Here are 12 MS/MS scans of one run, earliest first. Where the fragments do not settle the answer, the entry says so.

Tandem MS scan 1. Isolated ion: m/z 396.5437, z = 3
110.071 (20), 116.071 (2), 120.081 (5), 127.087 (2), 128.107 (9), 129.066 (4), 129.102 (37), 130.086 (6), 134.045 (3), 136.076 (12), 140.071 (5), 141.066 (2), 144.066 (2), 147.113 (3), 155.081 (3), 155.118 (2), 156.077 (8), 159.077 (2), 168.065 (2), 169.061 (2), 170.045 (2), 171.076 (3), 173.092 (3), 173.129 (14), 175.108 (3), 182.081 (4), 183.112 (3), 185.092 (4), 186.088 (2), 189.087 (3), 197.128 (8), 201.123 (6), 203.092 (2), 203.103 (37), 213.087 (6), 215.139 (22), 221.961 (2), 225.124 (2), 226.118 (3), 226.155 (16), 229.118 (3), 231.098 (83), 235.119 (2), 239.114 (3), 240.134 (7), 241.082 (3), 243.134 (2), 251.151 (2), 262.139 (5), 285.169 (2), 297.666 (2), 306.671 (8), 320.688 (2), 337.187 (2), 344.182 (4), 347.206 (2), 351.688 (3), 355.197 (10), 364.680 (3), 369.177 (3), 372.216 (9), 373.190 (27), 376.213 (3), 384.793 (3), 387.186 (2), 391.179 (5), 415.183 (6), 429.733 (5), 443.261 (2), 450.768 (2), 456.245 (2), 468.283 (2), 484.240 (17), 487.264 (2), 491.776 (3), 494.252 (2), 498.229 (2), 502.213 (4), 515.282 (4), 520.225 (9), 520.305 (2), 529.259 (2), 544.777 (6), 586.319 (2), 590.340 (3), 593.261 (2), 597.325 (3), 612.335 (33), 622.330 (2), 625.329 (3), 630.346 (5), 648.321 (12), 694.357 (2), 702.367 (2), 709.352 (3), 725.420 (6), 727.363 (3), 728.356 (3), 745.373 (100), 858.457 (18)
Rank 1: VTEIPKEEKD
Probability: 0.99
PTMs: none; Formula: C51H86N12O20; Protein: 60 kDa heat shock protein, mitochondrial (HSPD1, P10809)
Ion assignments: 134.045 y1 | 262.139 y2 | 391.179 y3 | 520.225 y4 | 648.321 y5 | 745.373 y6 | 373.190 y6 2+ | 858.457 y7 | 429.733 y7 2+ | 494.252 y8 2+ | 544.777 y9 2+ | 201.123 b2 | 502.213 y4-H2O | 727.363 y6-H2O | 364.680 y6-NH3 2+ | 183.112 b2-H2O | 173.129 a2 | 337.187 int. PKE-H2O | 344.182 int. TEI | 355.197 int. PKE | 369.177 int. KEE-H2O | 387.186 int. KEE | 468.283 int. EIPK | 484.240 int. PKEE | 515.282 int. KEEK | 612.335 int. PKEEK

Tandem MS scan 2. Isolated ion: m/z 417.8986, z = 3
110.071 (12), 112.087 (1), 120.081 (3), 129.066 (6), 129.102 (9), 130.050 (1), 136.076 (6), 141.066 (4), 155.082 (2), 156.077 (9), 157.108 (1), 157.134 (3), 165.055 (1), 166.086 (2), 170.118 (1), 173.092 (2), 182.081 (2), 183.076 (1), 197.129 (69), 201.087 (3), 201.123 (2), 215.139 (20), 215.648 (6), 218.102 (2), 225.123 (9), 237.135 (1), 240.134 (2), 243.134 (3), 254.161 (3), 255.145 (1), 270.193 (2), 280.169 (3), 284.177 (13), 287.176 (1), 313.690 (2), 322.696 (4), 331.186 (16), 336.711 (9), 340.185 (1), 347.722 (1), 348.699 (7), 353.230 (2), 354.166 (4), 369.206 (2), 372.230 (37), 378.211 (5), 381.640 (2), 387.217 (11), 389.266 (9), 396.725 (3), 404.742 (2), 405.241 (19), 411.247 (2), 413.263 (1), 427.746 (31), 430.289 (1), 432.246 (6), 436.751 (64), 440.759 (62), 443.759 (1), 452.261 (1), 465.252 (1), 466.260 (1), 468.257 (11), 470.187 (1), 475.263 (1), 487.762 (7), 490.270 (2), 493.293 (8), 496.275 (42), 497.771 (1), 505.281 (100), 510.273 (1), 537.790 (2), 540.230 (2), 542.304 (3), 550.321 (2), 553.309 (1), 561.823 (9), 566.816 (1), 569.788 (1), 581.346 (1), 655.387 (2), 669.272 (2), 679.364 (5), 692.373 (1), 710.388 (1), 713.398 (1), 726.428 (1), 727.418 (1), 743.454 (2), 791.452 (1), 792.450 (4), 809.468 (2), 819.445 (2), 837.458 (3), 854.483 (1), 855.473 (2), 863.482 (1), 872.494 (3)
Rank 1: ELEALERRVH
Probability: 0.99
PTMs: none; Formula: C53H90N18O17; Protein: Phosphoenolpyruvate carboxykinase [GTP], mitochondrial (PCK2, Q16822)
Ion assignments: 156.077 y1 | 255.145 y2 | 411.247 y3 | 284.177 y4 2+ | 348.699 y5 2+ | 809.468 y6 | 405.241 y6 2+ | 440.759 y7 2+ | 505.281 y8 2+ | 561.823 y9 2+ | 243.134 b2 | 237.135 y2-H2O | 550.321 y4-NH3 | 679.364 y5-NH3 | 340.185 y5-NH3 2+ | 792.450 y6-NH3 | 396.725 y6-NH3 2+ | 863.482 y7-NH3 | 432.246 y7-NH3 2+ | 496.275 y8-H2O 2+ | 553.309 y9-NH3 2+ | 225.123 b2-H2O | 354.166 b3-H2O | 490.270 b8-H2O 2+ | 215.139 a2 | 173.092 int. EA-CO | 183.076 int. EA-H2O | 201.087 int. EA | 110.071 imm. H | 112.087 imm. R-NH3

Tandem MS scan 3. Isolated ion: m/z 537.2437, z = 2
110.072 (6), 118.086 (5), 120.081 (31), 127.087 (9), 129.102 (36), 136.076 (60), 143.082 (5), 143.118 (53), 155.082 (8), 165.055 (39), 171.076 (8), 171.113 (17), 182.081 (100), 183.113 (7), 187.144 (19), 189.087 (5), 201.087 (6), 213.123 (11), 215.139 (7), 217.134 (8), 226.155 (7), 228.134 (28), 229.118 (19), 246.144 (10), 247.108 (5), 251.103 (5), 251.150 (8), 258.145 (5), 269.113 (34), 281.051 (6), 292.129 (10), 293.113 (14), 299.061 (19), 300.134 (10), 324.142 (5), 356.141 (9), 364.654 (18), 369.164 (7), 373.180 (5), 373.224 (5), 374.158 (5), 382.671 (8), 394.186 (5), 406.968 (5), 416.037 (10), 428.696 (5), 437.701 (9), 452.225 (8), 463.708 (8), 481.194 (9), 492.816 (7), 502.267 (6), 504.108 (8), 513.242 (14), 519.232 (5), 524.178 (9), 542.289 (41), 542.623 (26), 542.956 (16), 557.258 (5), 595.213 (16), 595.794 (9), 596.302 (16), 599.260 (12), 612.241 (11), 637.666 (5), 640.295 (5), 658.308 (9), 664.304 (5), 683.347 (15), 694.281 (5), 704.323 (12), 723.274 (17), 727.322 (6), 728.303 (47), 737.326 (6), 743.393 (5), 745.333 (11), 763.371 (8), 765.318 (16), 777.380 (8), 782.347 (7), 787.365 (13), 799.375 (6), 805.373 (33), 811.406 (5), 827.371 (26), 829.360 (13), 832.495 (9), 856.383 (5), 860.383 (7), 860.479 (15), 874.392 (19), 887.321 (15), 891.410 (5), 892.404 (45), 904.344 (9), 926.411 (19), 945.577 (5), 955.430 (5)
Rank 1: FPKESDTSY
Probability: 0.99
PTMs: none; Formula: C48H68N10O18; Protein: C-reactive protein (CRP, P02741)
Ion assignments: 182.081 y1 | 269.113 y2 | 829.360 y7 | 926.411 y8 | 463.708 y8 2+ | 373.224 b3 | 502.267 b4 | 704.323 b6 | 805.373 b7 | 892.404 b8 | 251.103 y2-H2O | 787.365 b7-H2O | 394.186 b7-H2O 2+ | 874.392 b8-H2O | 437.701 b8-H2O 2+ | 217.134 a2 | 777.380 a7 | 557.258 int. PKESD | 658.308 int. PKESDT | 120.081 imm. F | 136.076 imm. Y

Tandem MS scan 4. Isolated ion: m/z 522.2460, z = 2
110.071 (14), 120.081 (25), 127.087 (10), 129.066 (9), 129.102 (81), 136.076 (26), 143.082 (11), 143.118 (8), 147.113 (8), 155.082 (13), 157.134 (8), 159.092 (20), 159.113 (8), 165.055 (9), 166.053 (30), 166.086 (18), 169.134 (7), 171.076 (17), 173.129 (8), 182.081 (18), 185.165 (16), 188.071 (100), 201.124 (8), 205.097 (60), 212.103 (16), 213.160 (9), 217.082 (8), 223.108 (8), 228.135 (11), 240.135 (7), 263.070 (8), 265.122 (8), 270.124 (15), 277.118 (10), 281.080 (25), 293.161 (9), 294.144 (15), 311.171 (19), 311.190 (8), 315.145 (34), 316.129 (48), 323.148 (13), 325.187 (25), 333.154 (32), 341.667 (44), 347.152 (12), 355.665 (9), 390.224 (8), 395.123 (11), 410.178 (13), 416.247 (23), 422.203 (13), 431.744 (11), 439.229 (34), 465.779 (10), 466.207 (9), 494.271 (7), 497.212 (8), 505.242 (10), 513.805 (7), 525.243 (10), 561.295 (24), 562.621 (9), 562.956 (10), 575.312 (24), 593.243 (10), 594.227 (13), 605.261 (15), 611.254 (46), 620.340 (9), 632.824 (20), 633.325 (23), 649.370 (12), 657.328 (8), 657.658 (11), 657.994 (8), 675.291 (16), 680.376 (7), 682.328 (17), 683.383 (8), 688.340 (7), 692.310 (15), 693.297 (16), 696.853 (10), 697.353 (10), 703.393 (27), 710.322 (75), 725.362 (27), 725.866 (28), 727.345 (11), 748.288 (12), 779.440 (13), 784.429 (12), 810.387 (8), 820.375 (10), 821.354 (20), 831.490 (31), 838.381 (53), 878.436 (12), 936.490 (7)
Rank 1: NPVQPINDM(+15.99)
Probability: 0.90
PTMs: oxidation on M9; Formula: C43H70N12O16S; Protein: Talin-1 (TLN1, Q9Y490)
Ion assignments: 166.053 y1 | 281.080 y2 | 395.123 y3 | 605.261 y5 | 212.103 b2 | 311.171 b3 | 439.229 b4 | 649.370 b6 | 878.436 b8 | 217.082 y2-CH4SO | 263.070 y2-H2O | 293.161 b3-H2O | 294.144 b3-NH3 | 422.203 b4-NH3
Looks chimeric with: GQHSSNVQW, 2+, precursor 521.74. Ions: 205.097 y1 | 323.148 b3 | 333.154 y2 | 410.178 b4 | 497.212 b5 | 611.254 b6 | 710.322 b7 | 838.381 b8

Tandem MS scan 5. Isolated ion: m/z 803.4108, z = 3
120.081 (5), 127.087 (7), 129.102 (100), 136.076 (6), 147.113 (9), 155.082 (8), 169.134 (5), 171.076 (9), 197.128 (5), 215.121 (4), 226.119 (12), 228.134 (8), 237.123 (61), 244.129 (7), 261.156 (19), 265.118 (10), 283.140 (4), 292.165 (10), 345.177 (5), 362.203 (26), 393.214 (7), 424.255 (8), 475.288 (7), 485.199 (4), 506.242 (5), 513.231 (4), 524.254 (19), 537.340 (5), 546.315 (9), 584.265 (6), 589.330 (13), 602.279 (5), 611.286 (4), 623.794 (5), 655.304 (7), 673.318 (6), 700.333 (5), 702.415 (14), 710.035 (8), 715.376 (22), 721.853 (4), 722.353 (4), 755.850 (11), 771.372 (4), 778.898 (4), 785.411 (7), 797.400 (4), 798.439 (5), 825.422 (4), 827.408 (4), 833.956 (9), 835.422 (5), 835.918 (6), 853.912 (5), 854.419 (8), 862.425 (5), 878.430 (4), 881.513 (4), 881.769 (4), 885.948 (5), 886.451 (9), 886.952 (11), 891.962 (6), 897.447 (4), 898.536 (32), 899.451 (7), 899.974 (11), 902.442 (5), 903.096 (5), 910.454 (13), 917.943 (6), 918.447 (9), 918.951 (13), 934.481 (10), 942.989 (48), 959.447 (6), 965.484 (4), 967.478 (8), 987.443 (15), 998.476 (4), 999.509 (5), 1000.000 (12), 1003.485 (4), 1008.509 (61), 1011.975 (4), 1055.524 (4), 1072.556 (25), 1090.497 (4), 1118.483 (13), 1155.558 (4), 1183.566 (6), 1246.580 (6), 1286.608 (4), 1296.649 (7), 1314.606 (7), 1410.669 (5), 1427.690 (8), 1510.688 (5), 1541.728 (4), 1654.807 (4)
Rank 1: TYKMSMANRGQNQPVLNITNK
Probability: 0.99
PTMs: none; Formula: C101H170N32O32S2; Protein: Carbamoyl-phosphate synthase [ammonia], mitochondrial (CPS1, P31327)
Ion assignments: 147.113 y1 | 261.156 y2 | 362.203 y3 | 475.288 y4 | 589.330 y5 | 702.415 y6 | 898.536 y8 | 798.439 y14 2+ | 833.956 y15 2+ | 942.989 y17 2+ | 1008.509 y18 2+ | 1072.556 y19 2+ | 715.376 y19 3+ | 265.118 b2 | 393.214 b3 | 524.254 b4 | 611.286 b5 | 1510.688 b13 | 755.850 b13 2+ | 853.912 b15 2+ | 910.454 b16 2+ | 967.478 b17 2+ | 129.102 y1-H2O | 244.129 y2-NH3 | 345.177 y3-NH3 | 881.513 y8-NH3 | 934.481 y17-NH3 2+ | 999.509 y18-H2O 2+ | 1000.000 y18-NH3 2+ | 506.242 b4-H2O | 237.123 a2 | 797.400 precursor-H2O 3+ | 169.134 int. PV-CO | 197.128 int. PV | 226.119 int. QP | 228.134 int. LN | 292.165 int. YK | 424.255 int. PVLN | 537.340 int. PVLNI | 136.076 imm. Y | 854.419 b15 2+ M+1

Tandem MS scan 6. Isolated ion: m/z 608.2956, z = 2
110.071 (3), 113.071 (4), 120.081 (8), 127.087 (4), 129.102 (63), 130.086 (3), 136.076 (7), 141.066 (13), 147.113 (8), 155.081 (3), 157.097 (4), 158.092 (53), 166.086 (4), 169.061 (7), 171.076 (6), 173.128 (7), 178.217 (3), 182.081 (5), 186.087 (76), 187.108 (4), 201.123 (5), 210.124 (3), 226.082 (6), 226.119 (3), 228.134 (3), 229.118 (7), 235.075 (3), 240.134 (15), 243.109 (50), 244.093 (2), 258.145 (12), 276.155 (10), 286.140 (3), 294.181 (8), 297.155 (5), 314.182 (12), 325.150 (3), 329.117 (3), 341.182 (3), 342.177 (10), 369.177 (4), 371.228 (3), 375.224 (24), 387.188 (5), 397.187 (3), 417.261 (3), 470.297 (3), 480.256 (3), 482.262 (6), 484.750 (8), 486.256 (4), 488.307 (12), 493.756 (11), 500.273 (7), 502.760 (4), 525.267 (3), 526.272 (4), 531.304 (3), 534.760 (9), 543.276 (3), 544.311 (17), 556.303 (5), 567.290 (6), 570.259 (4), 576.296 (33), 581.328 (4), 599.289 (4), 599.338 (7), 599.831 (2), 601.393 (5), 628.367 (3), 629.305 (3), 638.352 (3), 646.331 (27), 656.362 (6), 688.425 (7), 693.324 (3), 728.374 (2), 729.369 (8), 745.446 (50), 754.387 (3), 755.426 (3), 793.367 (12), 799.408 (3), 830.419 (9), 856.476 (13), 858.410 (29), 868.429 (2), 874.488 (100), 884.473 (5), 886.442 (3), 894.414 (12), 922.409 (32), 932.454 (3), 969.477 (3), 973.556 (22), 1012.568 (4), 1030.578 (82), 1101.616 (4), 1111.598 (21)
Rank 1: RLFGGDM(+15.99)EKF
Probability: 0.90
PTMs: oxidation on M7; Formula: C54H82N14O16S; Protein: Rho GTPase-activating protein 4 (ARHGAP4, P98171)
Ion assignments: 166.086 y1 | 294.181 y2 | 570.259 y4 | 417.261 b3 | 531.304 b5 | 646.331 b6 | 793.367 b7 | 397.187 b7 2+ | 922.409 b8 | 629.305 b6-NH3 | 729.369 b7-CH4SO | 858.410 b8-CH4SO | 894.414 a8 | 576.296 precursor-CH4SO 2+ | 599.289 precursor-H2O 2+ | 120.081 imm. F
Looks chimeric with: NAGVEGSLIVEK, 2+, precursor 608.33. Ions: 147.113 y1 | 186.087 b2 | 243.109 b3 | 276.155 y2 | 342.177 b4 | 375.224 y3 | 488.307 y4 | 601.393 y5 | 688.425 y6 | 745.446 y7 | 874.488 y8 | 973.556 y9 | 1030.578 y10 | 1101.616 y11

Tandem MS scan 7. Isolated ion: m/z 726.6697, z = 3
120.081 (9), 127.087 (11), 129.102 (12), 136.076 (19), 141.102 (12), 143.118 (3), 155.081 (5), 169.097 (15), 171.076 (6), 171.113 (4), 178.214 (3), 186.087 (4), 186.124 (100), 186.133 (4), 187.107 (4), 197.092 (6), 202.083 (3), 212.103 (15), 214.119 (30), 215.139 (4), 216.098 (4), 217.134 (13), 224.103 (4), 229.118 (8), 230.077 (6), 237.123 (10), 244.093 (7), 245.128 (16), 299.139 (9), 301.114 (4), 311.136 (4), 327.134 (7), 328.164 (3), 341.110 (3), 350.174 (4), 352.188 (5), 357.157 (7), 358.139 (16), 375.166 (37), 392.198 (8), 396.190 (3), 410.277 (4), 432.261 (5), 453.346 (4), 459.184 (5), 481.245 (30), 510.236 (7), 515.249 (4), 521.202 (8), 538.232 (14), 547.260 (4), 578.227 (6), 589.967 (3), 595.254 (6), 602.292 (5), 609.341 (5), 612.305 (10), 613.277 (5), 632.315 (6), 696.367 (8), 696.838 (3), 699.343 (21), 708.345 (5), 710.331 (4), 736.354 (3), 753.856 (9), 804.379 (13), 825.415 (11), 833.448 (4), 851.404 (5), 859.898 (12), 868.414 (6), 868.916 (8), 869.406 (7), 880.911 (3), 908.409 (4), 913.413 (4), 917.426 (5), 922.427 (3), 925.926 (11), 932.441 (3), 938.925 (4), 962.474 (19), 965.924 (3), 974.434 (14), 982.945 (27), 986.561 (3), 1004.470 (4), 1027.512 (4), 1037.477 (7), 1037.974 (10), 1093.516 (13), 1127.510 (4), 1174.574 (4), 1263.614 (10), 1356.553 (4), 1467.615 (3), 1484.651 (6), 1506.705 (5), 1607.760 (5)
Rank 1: NVNDQTNEGIMHESKPFFA
Probability: 0.99
PTMs: none; Formula: C94H140N26O32S; Protein: Carbamoyl-phosphate synthase [ammonia], mitochondrial (CPS1, P31327)
Ion assignments: 237.123 y2 | 481.245 y4 | 609.341 y5 | 696.367 y6 | 825.415 y7 | 962.474 y8 | 1093.516 y9 | 547.260 y9 2+ | 1263.614 y11 | 632.315 y11 2+ | 696.838 y12 2+ | 1506.705 y13 | 753.856 y13 2+ | 1607.760 y14 | 804.379 y14 2+ | 868.414 y15 2+ | 925.926 y16 2+ | 982.945 y17 2+ | 214.119 b2 | 328.164 b3 | 859.898 y15-NH3 2+ | 974.434 y17-NH3 2+ | 197.092 b2-NH3 | 311.136 b3-NH3 | 186.124 a2 | 143.118 int. GI-CO | 171.113 int. GI | 202.083 int. ND-CO | 216.098 int. TN | 217.134 int. PF-CO | 230.077 int. ND | 244.093 int. DQ | 245.128 int. PF | 301.114 int. NEG | 358.139 int. NDQ | 392.198 int. PFF | 459.184 int. NDQT | 120.081 imm. F | 868.916 y15 2+ M+1

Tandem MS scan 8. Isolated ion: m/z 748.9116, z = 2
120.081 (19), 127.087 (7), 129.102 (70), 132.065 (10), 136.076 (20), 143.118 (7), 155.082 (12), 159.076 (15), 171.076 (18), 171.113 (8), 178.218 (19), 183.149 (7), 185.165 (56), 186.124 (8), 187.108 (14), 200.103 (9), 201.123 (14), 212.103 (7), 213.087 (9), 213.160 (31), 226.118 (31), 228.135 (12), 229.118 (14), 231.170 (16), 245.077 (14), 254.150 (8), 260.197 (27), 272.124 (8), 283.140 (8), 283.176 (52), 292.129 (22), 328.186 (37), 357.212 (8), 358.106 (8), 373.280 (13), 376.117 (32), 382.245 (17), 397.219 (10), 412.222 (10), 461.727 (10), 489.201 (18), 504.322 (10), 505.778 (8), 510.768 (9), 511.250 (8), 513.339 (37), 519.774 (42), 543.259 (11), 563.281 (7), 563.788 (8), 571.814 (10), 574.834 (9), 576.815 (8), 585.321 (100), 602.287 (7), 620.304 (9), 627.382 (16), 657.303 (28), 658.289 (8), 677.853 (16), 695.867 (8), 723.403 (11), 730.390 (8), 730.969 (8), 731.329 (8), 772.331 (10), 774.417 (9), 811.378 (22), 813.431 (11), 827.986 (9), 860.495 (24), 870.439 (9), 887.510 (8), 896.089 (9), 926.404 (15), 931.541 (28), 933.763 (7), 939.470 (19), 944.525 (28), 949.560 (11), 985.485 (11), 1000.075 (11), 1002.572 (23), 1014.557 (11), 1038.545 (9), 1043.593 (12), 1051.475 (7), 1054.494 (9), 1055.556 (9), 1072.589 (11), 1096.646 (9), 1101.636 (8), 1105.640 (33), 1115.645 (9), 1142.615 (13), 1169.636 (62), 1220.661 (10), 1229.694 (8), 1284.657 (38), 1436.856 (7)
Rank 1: VLDPQGLM(+15.99)NPGKVL
Probability: 0.99
PTMs: oxidation on M8; Formula: C66H113N17O20S; Protein: Probable D-lactate dehydrogenase, mitochondrial (LDHD, Q86WU2)
Ion assignments: 231.170 y2 | 513.339 y5 | 627.382 y6 | 774.417 y7 | 887.510 y8 | 944.525 y9 | 1072.589 y10 | 1169.636 y11 | 585.321 y11 2+ | 1284.657 y12 | 213.160 b2 | 328.186 b3 | 723.403 b7 | 870.439 b8 | 1055.556 y10-NH3 | 1105.640 y11-CH4SO | 1220.661 y12-CH4SO | 185.165 a2 | 283.140 int. PQG | 283.176 int. PGK | 382.245 int. PGKV | 397.219 int. NPGK | 543.259 int. PQGLM(+15.99) | 657.303 int. PQGLM(+15.99)N

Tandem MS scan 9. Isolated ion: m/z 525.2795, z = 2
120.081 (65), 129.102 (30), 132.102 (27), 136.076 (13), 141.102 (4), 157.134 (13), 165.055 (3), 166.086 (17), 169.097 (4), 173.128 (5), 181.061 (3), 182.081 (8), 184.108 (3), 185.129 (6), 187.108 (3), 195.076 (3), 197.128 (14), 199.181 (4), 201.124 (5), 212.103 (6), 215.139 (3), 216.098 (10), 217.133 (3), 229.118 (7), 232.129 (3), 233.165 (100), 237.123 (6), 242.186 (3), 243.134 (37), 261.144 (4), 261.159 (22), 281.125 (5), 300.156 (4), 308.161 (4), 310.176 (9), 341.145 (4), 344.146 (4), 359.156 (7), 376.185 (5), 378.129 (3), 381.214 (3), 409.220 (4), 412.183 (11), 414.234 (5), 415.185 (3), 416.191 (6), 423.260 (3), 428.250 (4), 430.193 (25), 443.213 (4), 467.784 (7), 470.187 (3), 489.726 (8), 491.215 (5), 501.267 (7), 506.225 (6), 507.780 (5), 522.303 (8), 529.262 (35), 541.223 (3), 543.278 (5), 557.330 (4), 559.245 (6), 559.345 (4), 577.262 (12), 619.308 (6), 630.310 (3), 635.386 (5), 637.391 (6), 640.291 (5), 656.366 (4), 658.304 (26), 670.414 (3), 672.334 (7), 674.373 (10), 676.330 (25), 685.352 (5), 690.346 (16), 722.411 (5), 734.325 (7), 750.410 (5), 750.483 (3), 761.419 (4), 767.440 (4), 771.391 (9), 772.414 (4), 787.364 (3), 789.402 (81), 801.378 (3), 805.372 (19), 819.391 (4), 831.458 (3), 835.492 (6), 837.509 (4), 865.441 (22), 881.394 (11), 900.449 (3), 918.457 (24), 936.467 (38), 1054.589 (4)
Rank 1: LFDDKAVEI
Probability: 0.99
PTMs: none; Formula: C48H76N10O16; Protein: Syntaxin-5 (STX5, Q13190)
Ion assignments: 132.102 y1 | 261.144 y2 | 559.345 y5 | 674.373 y6 | 936.467 y8 | 261.159 b2 | 376.185 b3 | 491.215 b4 | 619.308 b5 | 690.346 b6 | 918.457 b8 | 243.134 y2-H2O | 656.366 y6-H2O | 672.334 b6-H2O | 900.449 b8-H2O | 233.165 a2 | 201.124 int. VE-CO | 229.118 int. VE | 300.156 int. AVE | 359.156 int. DDK | 378.129 int. FDD | 414.234 int. DKAV | 428.250 int. KAVE | 430.193 int. DDKA | 506.225 int. FDDK | 120.081 imm. F

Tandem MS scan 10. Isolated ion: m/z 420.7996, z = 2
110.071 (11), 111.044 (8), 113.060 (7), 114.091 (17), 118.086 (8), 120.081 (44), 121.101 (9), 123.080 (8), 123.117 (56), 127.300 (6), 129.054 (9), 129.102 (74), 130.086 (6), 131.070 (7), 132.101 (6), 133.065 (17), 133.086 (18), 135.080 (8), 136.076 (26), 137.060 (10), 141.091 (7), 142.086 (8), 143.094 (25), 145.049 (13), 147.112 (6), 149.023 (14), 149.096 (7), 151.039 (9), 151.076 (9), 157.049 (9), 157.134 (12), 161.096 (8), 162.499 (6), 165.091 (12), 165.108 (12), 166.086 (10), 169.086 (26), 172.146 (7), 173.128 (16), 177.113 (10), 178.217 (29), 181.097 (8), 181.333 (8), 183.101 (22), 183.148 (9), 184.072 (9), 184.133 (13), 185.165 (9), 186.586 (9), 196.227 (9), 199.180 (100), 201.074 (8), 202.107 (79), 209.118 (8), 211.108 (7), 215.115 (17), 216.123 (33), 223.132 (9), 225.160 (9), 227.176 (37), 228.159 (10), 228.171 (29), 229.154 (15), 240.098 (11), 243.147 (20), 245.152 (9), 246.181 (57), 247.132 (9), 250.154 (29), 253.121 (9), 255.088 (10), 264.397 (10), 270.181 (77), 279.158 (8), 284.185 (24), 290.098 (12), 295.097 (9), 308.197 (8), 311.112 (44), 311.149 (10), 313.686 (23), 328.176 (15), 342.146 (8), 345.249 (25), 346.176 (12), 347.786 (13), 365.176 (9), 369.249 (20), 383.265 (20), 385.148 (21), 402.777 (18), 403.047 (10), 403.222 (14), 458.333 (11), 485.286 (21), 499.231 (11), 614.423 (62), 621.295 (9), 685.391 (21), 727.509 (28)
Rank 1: ILGVIVKV
Probability: 0.70
Next best: LLVAVVVK [0.30]
More than one sequence is compatible with the scan.
Ion assignments, assuming the first: 118.086 y1 | 246.181 y2 | 345.249 y3 | 458.333 y4 | 614.423 y6 | 727.509 y7 | 227.176 b2 | 383.265 b4 | 228.171 y2-H2O | 229.154 y2-NH3 | 199.180 a2 | 270.181 int. LGV | 369.249 int. GVIV

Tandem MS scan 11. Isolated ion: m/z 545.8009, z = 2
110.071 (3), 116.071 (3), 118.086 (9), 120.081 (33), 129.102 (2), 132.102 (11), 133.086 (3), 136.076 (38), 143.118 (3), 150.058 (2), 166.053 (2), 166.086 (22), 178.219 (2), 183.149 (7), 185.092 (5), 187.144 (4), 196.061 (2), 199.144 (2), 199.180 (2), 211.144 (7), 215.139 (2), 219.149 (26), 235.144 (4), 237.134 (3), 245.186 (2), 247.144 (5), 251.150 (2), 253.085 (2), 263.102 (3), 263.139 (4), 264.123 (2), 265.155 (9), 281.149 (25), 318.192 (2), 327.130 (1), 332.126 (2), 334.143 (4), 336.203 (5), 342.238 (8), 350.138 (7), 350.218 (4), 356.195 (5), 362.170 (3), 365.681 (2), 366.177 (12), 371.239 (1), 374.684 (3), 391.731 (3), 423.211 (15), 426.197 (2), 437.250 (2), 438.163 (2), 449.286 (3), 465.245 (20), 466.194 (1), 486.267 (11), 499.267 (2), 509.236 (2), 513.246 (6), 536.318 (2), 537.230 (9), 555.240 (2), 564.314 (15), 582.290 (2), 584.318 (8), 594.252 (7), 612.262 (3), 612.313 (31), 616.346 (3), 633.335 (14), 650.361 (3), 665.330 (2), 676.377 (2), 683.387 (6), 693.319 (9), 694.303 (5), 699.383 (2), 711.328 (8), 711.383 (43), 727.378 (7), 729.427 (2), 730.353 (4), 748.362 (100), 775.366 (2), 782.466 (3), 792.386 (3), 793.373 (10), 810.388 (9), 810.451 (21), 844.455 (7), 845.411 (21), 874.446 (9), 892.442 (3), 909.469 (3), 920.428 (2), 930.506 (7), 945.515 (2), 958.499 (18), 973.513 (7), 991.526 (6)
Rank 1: VFDIHVVYV
Probability: 0.99
PTMs: none; Formula: C54H79N11O13; Protein: Receptor-type tyrosine-protein phosphatase eta (PTPRJ, Q12913)
Ion assignments: 118.086 y1 | 281.149 y2 | 616.346 y5 | 729.427 y6 | 844.455 y7 | 991.526 y8 | 247.144 b2 | 362.170 b3 | 612.313 b5 | 711.383 b6 | 356.195 b6 2+ | 810.451 b7 | 973.513 b8 | 263.139 y2-H2O | 219.149 a2 | 584.318 a5 | 683.387 a6 | 945.515 a8 | 336.203 int. HVV | 350.218 int. IHV | 366.177 int. DIH | 449.286 int. IHVV | 465.245 int. DIHV | 499.267 int. HVVY | 513.246 int. FDIH | 110.071 imm. H | 120.081 imm. F | 136.076 imm. Y
Looks chimeric with: RTLDFDPLL, 2+, precursor 545.30. Ions: 132.102 y1 | 245.186 y2 | 342.238 y3 | 371.239 b3 | 486.267 b4 | 633.335 b5 | 748.362 b6 | 845.411 b7 | 958.499 b8

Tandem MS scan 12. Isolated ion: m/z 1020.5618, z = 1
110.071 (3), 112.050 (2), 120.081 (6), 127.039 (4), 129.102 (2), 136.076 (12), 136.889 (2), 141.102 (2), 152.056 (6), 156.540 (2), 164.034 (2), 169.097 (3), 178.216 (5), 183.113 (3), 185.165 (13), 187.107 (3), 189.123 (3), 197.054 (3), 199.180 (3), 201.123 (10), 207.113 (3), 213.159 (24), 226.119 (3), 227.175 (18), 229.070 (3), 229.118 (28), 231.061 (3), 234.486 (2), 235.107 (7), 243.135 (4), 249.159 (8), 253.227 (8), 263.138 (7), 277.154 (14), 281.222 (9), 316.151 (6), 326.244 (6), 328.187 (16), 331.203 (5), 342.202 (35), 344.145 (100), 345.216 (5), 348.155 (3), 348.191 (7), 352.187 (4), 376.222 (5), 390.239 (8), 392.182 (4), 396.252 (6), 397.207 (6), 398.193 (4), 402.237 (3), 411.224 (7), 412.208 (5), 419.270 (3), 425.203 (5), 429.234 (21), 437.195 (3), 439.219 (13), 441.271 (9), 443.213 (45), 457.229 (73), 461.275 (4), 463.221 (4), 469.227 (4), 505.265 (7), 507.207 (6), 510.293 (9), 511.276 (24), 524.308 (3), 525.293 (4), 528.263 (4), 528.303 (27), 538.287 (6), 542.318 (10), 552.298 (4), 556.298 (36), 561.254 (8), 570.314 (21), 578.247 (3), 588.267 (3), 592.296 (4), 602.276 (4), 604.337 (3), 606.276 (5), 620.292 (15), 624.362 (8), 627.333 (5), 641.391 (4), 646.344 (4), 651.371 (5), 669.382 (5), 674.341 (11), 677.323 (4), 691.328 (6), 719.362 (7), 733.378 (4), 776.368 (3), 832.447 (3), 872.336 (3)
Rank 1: VLDDLLYAV
Probability: 0.99
PTMs: none; Formula: C48H77N9O15; Protein: Kelch-like protein 20 (KLHL20, Q9Y2M5)
Ion assignments: 189.123 y2 | 352.187 y3 | 213.159 b2 | 328.187 b3 | 443.213 b4 | 556.298 b5 | 669.382 b6 | 832.447 b7 | 425.203 b4-H2O | 538.287 b5-H2O | 651.371 b6-H2O | 185.165 a2 | 528.303 a5 | 641.391 a6 | 136.076 imm. Y

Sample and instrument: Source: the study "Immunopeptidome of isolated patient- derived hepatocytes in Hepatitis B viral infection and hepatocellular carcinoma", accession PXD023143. In terms of species, the sample is from Homo sapiens. Experimental condition: extract: HLA-I bound peptides (immunoprecipitation). Protease treatment was omitted before the peptides were measured. Mass spectrometer Orbitrap Fusion Lumos, fragmentation HCD.